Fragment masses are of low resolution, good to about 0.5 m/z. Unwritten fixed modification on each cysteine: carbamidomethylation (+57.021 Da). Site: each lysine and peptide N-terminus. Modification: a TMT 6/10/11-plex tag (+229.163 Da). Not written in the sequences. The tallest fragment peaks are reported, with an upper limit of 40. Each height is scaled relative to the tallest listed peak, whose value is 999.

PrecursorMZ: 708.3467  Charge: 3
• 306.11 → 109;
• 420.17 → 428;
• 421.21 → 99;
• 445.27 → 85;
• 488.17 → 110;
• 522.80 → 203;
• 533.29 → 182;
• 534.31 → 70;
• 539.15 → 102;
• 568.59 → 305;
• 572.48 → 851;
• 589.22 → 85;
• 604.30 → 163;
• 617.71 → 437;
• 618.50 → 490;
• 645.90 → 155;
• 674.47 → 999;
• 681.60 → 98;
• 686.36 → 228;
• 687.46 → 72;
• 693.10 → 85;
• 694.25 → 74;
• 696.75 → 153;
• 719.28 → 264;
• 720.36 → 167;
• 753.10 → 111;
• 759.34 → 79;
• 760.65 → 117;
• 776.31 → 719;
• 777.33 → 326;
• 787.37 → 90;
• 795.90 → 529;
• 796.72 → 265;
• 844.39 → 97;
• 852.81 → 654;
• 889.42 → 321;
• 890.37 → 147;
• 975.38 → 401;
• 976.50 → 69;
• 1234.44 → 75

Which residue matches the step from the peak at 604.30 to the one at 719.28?
Observed 114.98, residue mass 115.03, matched to aspartate (D).

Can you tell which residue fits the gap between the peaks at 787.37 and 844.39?
gap=57.02; residue=glycine (G); residue mass=57.02

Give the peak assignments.
y2 at 306.11, y3 at 420.17, y4 at 533.29, y5 at 604.30, y6 at 719.28, y7 at 776.31, y8 at 889.42, y8^2 at 445.27, b4 at 686.36, b5 at 787.37, b6 at 844.39, b7^2 at 488.17, b8^2 at 568.59, b9 at 1234.44, b9^2 at 617.71, b10^2 at 674.47, b13^2 at 795.90, b14^2 at 852.81, b7 or b16^2 at 975.38, y3+i at 421.21, y4+i at 534.31, b4+i at 687.46, y7+i at 777.33, y8+i at 890.37

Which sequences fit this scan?
QNDVTGMCVIGDALNMR (firm)

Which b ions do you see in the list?
b4, b5, b6, b7, b8, b9, b10, b13 and b14.

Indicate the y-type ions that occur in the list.
y2, y3, y4, y5, y6, y7 and y8.

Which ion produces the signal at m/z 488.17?
m/z 488.17 is identified as b7^2, representing the first 7 residues (QNDVTGM), charge 2+.